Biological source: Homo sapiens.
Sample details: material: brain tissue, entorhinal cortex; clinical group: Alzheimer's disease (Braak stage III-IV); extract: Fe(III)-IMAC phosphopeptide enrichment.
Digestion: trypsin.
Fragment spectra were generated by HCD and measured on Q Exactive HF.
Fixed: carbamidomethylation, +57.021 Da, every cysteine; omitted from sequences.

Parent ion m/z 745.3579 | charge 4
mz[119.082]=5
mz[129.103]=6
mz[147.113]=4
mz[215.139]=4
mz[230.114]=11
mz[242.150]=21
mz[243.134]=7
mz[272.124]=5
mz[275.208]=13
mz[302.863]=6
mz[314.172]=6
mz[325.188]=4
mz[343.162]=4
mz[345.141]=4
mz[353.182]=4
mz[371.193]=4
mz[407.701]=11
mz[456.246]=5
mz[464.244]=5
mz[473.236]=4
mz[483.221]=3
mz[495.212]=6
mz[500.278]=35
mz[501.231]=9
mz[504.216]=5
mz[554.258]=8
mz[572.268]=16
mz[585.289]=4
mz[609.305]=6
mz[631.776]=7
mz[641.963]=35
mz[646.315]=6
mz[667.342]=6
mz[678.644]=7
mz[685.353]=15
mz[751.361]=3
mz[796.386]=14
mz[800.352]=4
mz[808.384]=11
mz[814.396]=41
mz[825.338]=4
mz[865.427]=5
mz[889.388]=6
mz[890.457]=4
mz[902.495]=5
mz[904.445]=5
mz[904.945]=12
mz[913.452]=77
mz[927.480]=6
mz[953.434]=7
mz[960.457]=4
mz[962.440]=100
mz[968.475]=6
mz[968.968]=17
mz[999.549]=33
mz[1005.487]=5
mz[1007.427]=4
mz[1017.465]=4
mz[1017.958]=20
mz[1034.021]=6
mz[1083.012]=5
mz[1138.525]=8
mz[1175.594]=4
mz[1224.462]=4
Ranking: {"TQDGVALEIQPLNS[Phospho]QEGIDNEEKDKK": "confident"}
Mods: phosphorylation on S14 | Elemental formula: C121H201N34O51P | Calculated monoisotopic mass: 2977.3918 Da | Mass error: +3.6 ppm | Matched intensity: 71% | Backbone bonds with an ion: 14 of 25 | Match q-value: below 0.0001 | Protein: Plasma membrane calcium-transporting ATPase 4 (ATP2B4, P23634) | Protein positions: 315-340 | Protein's organism: Homo sapiens
Fragment annotation:
ion	m/z
y(1) +K	147.11
y(2) +K	275.21
y(7)	890.46
y(8) +D	1005.49
y(10) +GI	1175.59
y(13)(2+) +S[Phospho]QE	800.35
y(16)(2+) +PLN	962.44
y(16)(3+)	641.96
y(18)(2+) +IQ	1083.01
b(2) +TQ	230.11
b(3) +D	345.14
b(5) +GV	501.23
b(6) +A	572.27
b(7) +L	685.35
b(8) +E	814.40
b(9) +I	927.48
y(1)-H2O	129.10
y(13)-H3PO4(2+)	751.36
y(14)-H3PO4(2+)	808.38
y(16)-H3PO4(2+)	913.45
y(16)-H2O(2+)	953.43
y(17)-H2O(2+)	1017.47
y(17)-NH3(2+)	1017.96
y(18)-H3PO4(2+)	1034.02
y(19)-H2O(2+)	1138.53
b(5)-H2O	483.22
b(6)-H2O	554.26
b(7)-H2O	667.34
b(8)-H2O	796.39
a(5)	473.24
int LE-CO	215.14
int IQ	242.15
int LE	243.13
int DGV	272.12
int ALE	314.17
int PLN	325.19
int IDN	343.16
int EIQ-H2O	353.18
int EIQ	371.19